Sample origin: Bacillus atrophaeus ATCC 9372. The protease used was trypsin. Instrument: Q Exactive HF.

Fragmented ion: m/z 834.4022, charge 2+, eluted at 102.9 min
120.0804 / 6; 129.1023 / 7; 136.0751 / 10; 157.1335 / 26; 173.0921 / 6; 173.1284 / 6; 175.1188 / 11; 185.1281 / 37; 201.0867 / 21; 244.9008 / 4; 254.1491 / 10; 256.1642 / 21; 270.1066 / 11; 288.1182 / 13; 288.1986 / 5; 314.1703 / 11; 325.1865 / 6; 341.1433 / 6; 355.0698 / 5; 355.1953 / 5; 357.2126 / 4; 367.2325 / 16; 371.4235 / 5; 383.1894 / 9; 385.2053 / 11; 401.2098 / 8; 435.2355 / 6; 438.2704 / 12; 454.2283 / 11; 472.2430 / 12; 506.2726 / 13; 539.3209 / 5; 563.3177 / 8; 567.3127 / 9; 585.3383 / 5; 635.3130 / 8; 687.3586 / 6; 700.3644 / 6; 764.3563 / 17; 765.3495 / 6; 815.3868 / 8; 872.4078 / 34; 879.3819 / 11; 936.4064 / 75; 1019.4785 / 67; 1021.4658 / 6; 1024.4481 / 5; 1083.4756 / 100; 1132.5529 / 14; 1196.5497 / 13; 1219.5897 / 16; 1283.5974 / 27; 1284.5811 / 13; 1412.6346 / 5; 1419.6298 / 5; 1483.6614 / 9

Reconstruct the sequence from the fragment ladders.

Neutral precursor mass: 1666.790 Da, from m/z 834.4022 at charge 2+.

y-ion ladder, read starting at the C-terminus, from H2O plus a proton (19.018):
y1 175.1188: +156.1010 = R
y2 288.1986: +113.0798 = L/I
y3 435.2355: +147.0369 = M(+15.99)
y4 506.2726: +71.0371 = A
y5 635.3130: +129.0404 = E
y6 764.3563: +129.0433 = E
y7 879.3819: +115.0256 = D
y8 936.4064: +57.0245 = G
y9 1083.4756: +147.0692 = F
y10 1196.5497: +113.0741 = L/I
y11 1283.5974: +87.0477 = S
y12 1412.6346: +129.0372 = E
y13 1483.6614: +71.0268 = A
The gap from the last y ion to the whole peptide (MH+) is 184.14, which corresponds to a gap, perhaps A + L/I

b fragments, read from the N-terminus, starting with one proton (1.007):
b2 185.1281: +184.1208 = a gap, perhaps A + L/I
b3 256.1642: +71.0361 = A
b4 385.2053: +129.0411 = E
b5 472.2430: +87.0377 = S

Partial sequence: <184.1208>AESLFGDEEAM[Oxidation]LR. Mass does not tell L from I, so L stands for either.

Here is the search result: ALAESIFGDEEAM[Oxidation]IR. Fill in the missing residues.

184.1208 = AL (calculated 184.121)
Total: 1666.787 Da calculated, 1666.790 Da from the precursor.

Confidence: firm, 99%
Peak labels:
imm F	120.0804
a2	157.1335
int(AE-CO)	173.0921
y1	175.1188
b2	185.1281
int(AE)	201.0867
b3	256.1642
int(AES-H2O)	270.1066
int(AES)	288.1182
y2	288.1986
int(LAE)	314.1703
a4	357.2126
b4	385.2053
y3	435.2355
b5-H2O	454.2283
b5	472.2430
y4	506.2726
b6-H2O	567.3127
y5	635.3130
y6	764.3563
y7-CH4SO	815.3868
y8-CH4SO	872.4078
y7	879.3819
y8	936.4064
y9-CH4SO	1019.4785
y9	1083.4756
y10-CH4SO	1132.5529
y10	1196.5497
y11-CH4SO	1219.5897
y11	1283.5974
y12	1412.6346
y13	1483.6614